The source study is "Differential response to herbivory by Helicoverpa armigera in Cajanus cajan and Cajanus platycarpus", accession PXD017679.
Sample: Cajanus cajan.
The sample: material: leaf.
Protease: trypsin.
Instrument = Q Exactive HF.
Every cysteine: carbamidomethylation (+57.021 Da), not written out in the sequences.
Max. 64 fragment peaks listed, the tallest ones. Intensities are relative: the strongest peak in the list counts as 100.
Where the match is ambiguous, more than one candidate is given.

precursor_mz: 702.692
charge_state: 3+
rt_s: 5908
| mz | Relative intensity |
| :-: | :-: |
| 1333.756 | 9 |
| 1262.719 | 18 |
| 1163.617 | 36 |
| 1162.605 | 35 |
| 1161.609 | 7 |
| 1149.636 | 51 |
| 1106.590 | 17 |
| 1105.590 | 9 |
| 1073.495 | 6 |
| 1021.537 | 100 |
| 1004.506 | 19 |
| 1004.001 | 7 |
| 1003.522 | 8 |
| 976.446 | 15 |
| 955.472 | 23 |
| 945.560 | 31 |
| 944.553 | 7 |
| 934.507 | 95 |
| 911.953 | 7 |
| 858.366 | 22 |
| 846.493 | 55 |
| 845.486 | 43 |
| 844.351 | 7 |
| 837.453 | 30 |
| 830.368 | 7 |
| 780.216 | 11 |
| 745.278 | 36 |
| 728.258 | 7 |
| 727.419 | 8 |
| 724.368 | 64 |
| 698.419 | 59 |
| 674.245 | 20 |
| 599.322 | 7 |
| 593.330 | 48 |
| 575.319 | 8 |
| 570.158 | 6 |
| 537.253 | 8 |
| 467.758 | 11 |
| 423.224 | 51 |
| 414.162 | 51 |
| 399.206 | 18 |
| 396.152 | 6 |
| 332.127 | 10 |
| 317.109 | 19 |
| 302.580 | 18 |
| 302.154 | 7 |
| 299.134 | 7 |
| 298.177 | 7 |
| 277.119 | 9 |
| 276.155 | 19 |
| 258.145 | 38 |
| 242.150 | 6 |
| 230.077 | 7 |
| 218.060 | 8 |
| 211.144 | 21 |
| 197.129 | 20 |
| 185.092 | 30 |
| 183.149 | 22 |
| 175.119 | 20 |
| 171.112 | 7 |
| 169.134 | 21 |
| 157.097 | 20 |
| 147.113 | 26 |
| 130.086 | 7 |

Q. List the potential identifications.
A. VPSNDMEALKSPLMGIFEK [almost certain, 99%]

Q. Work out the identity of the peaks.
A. 130.086 y1-NH3, 147.113 y1, 157.097 PS-CO internal, 169.134 a2, 171.112 GI internal, 183.149 PL-CO internal, 185.092 PS internal, 197.129 b2, 211.144 PL internal, 230.077 ND internal, 258.145 y2-H2O, 276.155 y2, 277.119 FE internal, 298.177 SPL internal, 299.134 PSN internal, 302.154 LMG internal, 317.109 SND internal, 332.127 MEA internal, 399.206 PLMG internal, 414.162 PSND internal, 423.224 y3, 467.758 y8++, 575.319 y10++, 593.330 y5, 674.245 PSNDME internal, 724.368 y6, 837.453 y7, 844.351 b8, 911.953 y16++, 934.507 y8, 955.472 y17++, 1003.522 y9-H2O, 1004.001 y18++, 1004.506 y9-NH3, 1021.537 y9, 1149.636 y10, 1262.719 y11, 1333.756 y12

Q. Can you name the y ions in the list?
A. y1, y2, y3, y5, y6, y7, y8, y9, y10, y11, y12, y16, y17 and y18.

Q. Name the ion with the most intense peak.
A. mz=1021.537; ion=y9; description=the last 9 residues (SPLMGIFEK), charge 1+

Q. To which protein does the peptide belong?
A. Guanosine nucleotide diphosphate dissociation inhibitor (KK1_021077, A0A151UC16), residues 118 to 136.